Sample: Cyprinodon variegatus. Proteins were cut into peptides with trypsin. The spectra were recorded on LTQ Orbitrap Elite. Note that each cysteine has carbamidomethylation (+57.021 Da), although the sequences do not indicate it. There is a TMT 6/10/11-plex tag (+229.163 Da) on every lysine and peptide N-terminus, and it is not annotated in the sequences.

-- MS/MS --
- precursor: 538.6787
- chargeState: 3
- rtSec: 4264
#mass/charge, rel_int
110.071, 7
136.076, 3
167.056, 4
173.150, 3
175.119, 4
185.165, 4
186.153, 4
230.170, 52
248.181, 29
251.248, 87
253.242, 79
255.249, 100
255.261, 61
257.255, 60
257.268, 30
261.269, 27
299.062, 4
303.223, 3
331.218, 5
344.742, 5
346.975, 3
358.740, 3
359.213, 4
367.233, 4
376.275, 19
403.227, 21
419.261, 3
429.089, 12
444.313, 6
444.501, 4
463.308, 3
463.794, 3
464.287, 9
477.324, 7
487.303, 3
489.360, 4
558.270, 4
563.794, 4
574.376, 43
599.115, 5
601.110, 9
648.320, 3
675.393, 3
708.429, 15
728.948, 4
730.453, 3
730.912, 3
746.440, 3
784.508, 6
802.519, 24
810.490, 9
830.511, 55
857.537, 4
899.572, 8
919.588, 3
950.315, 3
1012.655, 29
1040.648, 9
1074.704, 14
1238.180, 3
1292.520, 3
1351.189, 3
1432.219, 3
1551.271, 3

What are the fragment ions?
{"376.28": "y1", "477.32": "y2", "574.38": "y3", "784.51": "y5", "359.21": "b1", "358.74": "b2++", "830.51": "b3", "464.29": "b4++", "1040.65": "b5", "331.22": "a1", "802.52": "a3", "1012.66": "a5", "230.17": "intact tag"}

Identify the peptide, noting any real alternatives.
EKNPLPTK (almost certain)

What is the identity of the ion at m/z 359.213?
The peak at m/z 359.213 comes from b1, that is, the first residue (E), charge 1+.

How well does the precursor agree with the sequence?
The expected m/z is 538.6780, making the error +1.4 ppm.

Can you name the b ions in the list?
b1, b2, b3, b4 and b5.